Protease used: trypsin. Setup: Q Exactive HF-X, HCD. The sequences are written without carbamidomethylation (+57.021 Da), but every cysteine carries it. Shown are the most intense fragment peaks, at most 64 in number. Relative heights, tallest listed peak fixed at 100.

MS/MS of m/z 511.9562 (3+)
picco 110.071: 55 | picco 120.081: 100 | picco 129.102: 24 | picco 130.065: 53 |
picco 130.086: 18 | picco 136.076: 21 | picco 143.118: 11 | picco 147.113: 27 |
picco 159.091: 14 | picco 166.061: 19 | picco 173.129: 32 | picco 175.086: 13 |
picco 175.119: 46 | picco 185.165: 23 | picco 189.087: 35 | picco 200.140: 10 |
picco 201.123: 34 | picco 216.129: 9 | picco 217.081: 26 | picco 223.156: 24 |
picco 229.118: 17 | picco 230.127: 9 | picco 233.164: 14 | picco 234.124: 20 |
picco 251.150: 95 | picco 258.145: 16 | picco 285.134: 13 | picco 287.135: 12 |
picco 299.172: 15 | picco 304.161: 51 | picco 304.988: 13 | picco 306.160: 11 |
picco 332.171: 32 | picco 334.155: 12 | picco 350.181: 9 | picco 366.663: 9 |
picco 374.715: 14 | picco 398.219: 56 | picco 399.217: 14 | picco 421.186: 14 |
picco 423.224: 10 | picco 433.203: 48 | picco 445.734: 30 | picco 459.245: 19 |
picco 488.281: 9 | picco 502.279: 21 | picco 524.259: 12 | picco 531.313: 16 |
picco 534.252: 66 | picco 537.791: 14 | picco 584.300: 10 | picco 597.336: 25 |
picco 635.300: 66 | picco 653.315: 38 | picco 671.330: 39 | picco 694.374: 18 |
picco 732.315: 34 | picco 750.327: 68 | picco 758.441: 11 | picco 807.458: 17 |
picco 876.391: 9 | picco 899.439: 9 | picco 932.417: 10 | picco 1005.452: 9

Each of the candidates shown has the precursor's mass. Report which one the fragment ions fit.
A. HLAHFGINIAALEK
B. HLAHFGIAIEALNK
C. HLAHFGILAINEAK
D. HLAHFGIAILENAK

Pick A, HLAHFGINIAALEK.

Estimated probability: 99%
Identified fragments:
110.071: immonium H
120.081: immonium F
129.102: y1-H2O
130.086: y1-NH3
147.113: y1
223.156: a2
230.127: b4++
251.150: b2
258.145: y2-H2O
299.172: internal-NIA
332.171: b6++
445.734: b8++
459.245: b4
502.279: b9++
531.313: y5
537.791: b10++
694.374: b13++
758.441: y7